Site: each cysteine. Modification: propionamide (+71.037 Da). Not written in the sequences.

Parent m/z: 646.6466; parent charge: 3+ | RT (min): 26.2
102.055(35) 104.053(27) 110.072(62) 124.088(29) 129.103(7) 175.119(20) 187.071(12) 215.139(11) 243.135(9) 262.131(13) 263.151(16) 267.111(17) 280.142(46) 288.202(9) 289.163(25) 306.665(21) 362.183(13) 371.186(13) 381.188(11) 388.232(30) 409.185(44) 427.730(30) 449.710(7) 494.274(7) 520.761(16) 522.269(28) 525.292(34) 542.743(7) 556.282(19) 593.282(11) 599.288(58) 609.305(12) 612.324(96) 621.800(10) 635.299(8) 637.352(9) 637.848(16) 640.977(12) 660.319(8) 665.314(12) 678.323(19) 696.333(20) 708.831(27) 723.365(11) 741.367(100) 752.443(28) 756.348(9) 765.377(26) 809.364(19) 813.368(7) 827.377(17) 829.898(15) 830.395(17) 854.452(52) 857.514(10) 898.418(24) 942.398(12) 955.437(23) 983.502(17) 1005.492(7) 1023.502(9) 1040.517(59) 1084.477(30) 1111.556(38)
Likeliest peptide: AAHELSSMAGELESHVNR
Posterior probability: 0.99
Molecular formula: C79H128N26O29S
Calculated mass: 1936.9061 Da
Precursor error: +6.1 ppm
Matched intensity: 86%
Backbone bonds with an ion: 15 of 17
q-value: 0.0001
Precursor neutral mass: 1936.918 Da
Fragment ions: 175.12 is y1+, 289.16 is y2+, 388.23 is y3+, 525.29 is y4+, 263.15 is y4++, 612.32 is y5+, 306.67 is y5++, 741.37 is y6+, 371.19 is y6++, 854.45 is y7+, 427.73 is y7++, 983.50 is y8+, 1040.52 is y9+, 520.76 is y9++, 1111.56 is y10+, 556.28 is y10++, 621.80 is y11++, 665.31 is y12++, 708.83 is y13++, 765.38 is y14++, 829.90 is y15++, 280.14 is b3+, 409.19 is b4+, 522.27 is b5+, 609.31 is b6+, 696.33 is b7+, 827.38 is b8+, 898.42 is b9+, 449.71 is b9++, 955.44 is b10+, 1084.48 is b11+, 542.74 is b11++, 599.29 is b12++, 362.18 is y6-H2O++, 262.13 is b3-H2O+, 678.32 is b7-H2O+, 809.36 is b8-H2O+, 381.19 is a4+, 494.27 is a5+, 187.07 is GE internal, 215.14 is EL-CO internal, 243.14 is EL internal, 267.11 is HE internal, 102.06 is imm. E, 104.05 is imm. M, 110.07 is imm. H, 830.40 is y15++ isotope

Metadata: Species of origin: Desulfofundulus sp. TPOSR. Experimental condition: strain: TPOSR (DSM 110707); genome: GCF_011393055.1; material: cells; treatment: lactate (20 mM) as electron donor; time: mid-exponential phase. The peptides result from digestion with trypsin. The instrument was Orbitrap Exploris 480, and the fragmentation method was HCD.